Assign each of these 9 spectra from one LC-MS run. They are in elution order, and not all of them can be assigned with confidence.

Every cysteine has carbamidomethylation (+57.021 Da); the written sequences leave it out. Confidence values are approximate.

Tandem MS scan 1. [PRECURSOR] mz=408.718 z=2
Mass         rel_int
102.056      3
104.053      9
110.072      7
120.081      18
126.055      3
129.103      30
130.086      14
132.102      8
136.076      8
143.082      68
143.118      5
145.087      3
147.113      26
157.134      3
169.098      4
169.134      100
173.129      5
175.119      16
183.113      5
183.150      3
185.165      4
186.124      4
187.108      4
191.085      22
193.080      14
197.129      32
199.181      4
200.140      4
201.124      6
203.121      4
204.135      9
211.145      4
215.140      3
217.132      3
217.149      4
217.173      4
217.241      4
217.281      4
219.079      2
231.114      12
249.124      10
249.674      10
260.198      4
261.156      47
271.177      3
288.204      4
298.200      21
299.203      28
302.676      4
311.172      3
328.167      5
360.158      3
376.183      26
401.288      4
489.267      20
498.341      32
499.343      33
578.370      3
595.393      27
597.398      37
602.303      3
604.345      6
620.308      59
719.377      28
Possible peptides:
  PVMLDGGK	0.99
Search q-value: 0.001
Peaks accounted for:
104.053 imm(M)
129.103 y_1-H2O
130.086 y_1-NH3
147.113 y_1
169.134 a_2
186.124 y_2-H2O
187.108 y_2-NH3
197.129 b_2
204.135 y_2
261.156 y_3
328.167 b_3
360.158 internal MLD
376.183 y_4
489.267 y_5
602.303 y_6-H2O
620.308 y_6
719.377 y_7

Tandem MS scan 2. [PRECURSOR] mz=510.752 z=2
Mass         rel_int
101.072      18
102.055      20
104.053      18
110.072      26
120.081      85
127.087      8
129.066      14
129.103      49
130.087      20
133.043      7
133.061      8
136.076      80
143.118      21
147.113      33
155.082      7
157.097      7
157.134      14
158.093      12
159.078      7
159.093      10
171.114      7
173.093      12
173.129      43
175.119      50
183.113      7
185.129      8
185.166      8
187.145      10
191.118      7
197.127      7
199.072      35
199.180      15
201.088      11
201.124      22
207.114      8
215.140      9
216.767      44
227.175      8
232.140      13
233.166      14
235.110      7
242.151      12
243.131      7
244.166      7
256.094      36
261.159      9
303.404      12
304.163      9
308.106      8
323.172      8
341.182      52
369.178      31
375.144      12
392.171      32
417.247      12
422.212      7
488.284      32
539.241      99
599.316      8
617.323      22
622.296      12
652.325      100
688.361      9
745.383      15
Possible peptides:
  TN[Ammonia-loss]GILFCGR	0.75
Peaks accounted for:
120.081 imm(F)
133.043 imm(C(cam))
158.093 y_1-NH3
175.119 y_1
199.072 b_2
232.140 y_2
256.094 b_3
341.182 a_4
369.178 b_4
375.144 y_3-NH3
392.171 y_3
539.241 y_4
652.325 y_5

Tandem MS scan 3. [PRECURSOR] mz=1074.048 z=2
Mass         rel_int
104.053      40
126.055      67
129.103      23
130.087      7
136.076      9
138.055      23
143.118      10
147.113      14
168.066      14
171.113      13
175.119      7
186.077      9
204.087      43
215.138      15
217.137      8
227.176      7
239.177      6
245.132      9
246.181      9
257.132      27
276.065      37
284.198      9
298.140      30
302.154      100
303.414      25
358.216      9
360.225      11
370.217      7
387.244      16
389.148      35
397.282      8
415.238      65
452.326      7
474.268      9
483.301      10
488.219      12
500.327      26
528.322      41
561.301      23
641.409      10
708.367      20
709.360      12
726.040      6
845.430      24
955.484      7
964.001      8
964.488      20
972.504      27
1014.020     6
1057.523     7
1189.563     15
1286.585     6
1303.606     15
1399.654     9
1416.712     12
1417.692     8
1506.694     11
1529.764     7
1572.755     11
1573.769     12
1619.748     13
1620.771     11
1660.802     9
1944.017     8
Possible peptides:
  GLMLLLN[HexNAc]DTQHFSNNVK	0.75
Peaks accounted for:
104.053 imm(M)
129.103 y_1-H2O
130.087 y_1-NH3
143.118 a_2
147.113 y_1
171.113 b_2
246.181 y_2
302.154 b_3
358.216 internal LML
360.225 y_3
387.244 a_4
415.238 b_4
474.268 y_4
500.327 a_5
528.322 b_5
561.301 y_5
641.409 b_6
708.367 y_6
845.430 y_7
955.484 y_8-H2O
1189.563 y_10
1506.694 y_11

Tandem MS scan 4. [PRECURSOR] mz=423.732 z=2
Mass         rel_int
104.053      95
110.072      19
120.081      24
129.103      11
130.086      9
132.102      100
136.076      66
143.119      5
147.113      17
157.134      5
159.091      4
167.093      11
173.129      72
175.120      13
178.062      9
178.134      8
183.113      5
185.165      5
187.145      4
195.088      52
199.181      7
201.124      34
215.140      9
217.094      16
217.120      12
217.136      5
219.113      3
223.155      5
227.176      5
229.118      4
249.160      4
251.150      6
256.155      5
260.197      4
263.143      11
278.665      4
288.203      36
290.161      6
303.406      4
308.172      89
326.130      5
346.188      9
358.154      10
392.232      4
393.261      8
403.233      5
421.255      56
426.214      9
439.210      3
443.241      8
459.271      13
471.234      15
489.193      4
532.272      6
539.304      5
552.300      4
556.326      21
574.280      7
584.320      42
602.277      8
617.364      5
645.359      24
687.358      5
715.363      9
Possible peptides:
  GHLLYML	0.95
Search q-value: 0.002
Peaks accounted for:
104.053 imm(M)
110.072 imm(H)
132.102 y_1
136.076 imm(Y)
167.093 a_2
195.088 b_2
199.181 internal LL-CO
223.155 internal HL-CO
227.176 internal LL
251.150 internal HL
263.143 y_2
290.161 b_3-H2O
308.172 b_3
393.261 a_4
421.255 b_4
556.326 a_5
584.320 b_5
715.363 b_6

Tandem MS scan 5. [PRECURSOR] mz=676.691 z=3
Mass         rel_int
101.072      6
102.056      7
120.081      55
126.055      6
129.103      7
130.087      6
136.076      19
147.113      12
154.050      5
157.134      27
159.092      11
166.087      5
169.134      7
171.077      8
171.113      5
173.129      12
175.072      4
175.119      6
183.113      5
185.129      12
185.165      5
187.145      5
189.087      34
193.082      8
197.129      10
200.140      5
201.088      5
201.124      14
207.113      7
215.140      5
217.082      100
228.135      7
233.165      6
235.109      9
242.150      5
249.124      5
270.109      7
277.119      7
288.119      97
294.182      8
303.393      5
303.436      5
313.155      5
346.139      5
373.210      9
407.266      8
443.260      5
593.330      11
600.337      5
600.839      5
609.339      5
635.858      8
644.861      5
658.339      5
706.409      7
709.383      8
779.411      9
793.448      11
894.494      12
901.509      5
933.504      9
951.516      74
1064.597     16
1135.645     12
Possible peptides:
  RPGGHLVSVLNSAEASFLSS	0.60
Peaks accounted for:
102.056 imm(E)
120.081 imm(F)
175.072 y_2-H2O
193.082 y_2
443.260 b_9-H2O^2+
600.337 b_6-H2O
600.839 b_12-NH3^2+
609.339 b_12^2+
635.858 b_13-H2O^2+
644.861 b_13^2+
709.383 b_14^2+
779.411 b_16-H2O^2+

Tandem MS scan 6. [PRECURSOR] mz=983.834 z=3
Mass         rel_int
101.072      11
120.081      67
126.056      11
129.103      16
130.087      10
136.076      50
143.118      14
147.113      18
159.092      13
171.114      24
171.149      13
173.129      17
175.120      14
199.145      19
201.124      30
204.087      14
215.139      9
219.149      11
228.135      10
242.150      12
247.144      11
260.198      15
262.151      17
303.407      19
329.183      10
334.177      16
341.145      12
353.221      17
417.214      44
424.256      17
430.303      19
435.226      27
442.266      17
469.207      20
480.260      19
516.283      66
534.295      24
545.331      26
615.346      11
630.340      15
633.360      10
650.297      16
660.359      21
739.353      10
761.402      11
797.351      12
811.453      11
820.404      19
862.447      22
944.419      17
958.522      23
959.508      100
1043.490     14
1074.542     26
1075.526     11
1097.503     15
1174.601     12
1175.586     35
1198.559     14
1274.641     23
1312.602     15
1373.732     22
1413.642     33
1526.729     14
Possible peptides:
  AVYTVVNDPDQQFVVVTDPTTN[Deamidated]DGILK	0.99
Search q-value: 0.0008
Peaks accounted for:
101.072 imm(Q)
120.081 imm(F)
129.103 y_1-H2O
130.087 y_1-NH3
136.076 imm(Y)
143.118 a_2
147.113 y_1
171.114 b_2
171.149 internal VV-CO
173.129 internal TV-CO
199.145 internal VV
201.124 internal TV
219.149 internal FV-CO
247.144 internal FV
260.198 y_2
334.177 b_3
341.145 internal PDQ
417.214 b_4-H2O
430.303 y_4
435.226 b_4
469.207 internal PDQQ
480.260 y_9^2+
516.283 b_5-H2O
534.295 b_5
545.331 y_5
615.346 b_6-H2O
633.360 b_6
660.359 y_6
761.402 y_7
862.447 b_8
959.508 y_9
1074.542 y_10
1175.586 y_11
1274.641 y_12
1373.732 y_13

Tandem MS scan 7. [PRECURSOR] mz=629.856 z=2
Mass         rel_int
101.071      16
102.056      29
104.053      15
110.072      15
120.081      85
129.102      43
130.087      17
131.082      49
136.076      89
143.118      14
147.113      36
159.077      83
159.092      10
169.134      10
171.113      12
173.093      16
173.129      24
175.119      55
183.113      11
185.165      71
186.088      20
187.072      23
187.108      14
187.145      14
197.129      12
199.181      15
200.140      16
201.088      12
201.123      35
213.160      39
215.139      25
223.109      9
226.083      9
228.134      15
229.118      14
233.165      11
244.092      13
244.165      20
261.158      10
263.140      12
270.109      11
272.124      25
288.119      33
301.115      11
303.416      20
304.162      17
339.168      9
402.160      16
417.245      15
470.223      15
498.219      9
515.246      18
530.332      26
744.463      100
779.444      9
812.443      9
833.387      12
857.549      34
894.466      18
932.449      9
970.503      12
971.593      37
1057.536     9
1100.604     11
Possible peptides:
  LVLVNDFYFK via the M+1 peak	0.50
Peaks accounted for:
120.081 imm(F)
129.102 y_1-H2O
130.087 y_1-NH3
136.076 imm(Y)
147.113 y_1
185.165 a_2
213.160 b_2
833.387 y_6
932.449 y_7

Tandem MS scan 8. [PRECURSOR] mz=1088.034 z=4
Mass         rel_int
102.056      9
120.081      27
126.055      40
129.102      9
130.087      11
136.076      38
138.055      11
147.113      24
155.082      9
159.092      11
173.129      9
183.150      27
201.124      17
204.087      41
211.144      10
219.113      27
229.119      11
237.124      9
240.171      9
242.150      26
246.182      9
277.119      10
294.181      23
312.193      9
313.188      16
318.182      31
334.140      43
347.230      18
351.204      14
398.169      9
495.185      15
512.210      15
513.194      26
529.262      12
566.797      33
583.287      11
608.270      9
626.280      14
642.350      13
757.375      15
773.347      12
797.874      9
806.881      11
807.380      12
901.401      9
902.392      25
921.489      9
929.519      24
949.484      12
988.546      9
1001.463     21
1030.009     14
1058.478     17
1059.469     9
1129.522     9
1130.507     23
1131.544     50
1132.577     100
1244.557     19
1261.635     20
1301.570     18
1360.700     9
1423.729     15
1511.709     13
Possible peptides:
  IQATDLDGDEWGPITYSLLPGNGADLFEVEPNSGN[HexNAc]LTVK	0.30
  IQATDLDGDEWGPITYSLLPGNGADLFEVEPNS[HexNAc]GNLTVK	0.05
Peaks accounted for, assuming the first:
102.056 imm(E)
120.081 imm(F)
129.102 y_1-H2O
130.087 y_1-NH3
136.076 imm(Y)
147.113 y_1
159.092 imm(W)
242.150 b_2
246.182 y_2
294.181 internal PIT-H2O
312.193 internal PIT
313.188 b_3
347.230 y_3
512.210 internal PGNGAD
529.262 b_5
566.797 y_9^2+
642.350 b_6
757.375 b_7
921.489 y_7
1244.557 b_11
1261.635 y_10
1301.570 b_12
1360.700 y_11
1511.709 b_14

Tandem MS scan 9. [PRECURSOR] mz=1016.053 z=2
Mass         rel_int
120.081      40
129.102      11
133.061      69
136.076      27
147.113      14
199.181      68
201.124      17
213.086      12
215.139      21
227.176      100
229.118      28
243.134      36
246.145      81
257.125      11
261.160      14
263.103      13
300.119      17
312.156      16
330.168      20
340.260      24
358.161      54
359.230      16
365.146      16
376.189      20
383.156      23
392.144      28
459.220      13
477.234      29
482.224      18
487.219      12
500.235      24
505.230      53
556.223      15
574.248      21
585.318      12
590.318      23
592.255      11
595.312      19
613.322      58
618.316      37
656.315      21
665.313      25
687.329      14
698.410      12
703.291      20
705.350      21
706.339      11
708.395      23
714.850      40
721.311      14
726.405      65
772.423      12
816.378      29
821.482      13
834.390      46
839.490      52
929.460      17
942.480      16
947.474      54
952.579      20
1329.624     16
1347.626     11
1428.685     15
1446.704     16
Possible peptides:
  IEDFLSELPDSTVLLLLN	0.99
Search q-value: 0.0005
Peaks accounted for:
120.081 imm(F)
133.061 y_1
199.181 internal LL-CO
201.124 internal LS
213.086 internal PD
215.139 a_2
227.176 internal LL
229.118 y_2-NH3
243.134 b_2
246.145 y_2
261.160 internal FL
263.103 internal DF
300.119 internal PDS
330.168 a_3
340.260 internal LLL
358.161 b_3
359.230 y_3
376.189 internal DFL
392.144 internal EDF
477.234 a_4
487.219 b_4-H2O
500.235 internal PDSTV
505.230 b_4
590.318 a_5
613.322 internal PDSTVL
618.316 b_5
705.350 b_6
816.378 b_7-H2O
834.390 b_7
929.460 b_8-H2O
947.474 b_8
1329.624 b_12-H2O
1347.626 b_12
1428.685 b_13-H2O
1446.704 b_13

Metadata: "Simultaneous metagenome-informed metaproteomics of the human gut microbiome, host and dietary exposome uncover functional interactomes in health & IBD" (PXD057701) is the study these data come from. Species in the dataset: Homo sapiens and Mus musculus. The proteins underwent trypsin digestion. How were the ions fragmented? By HCD.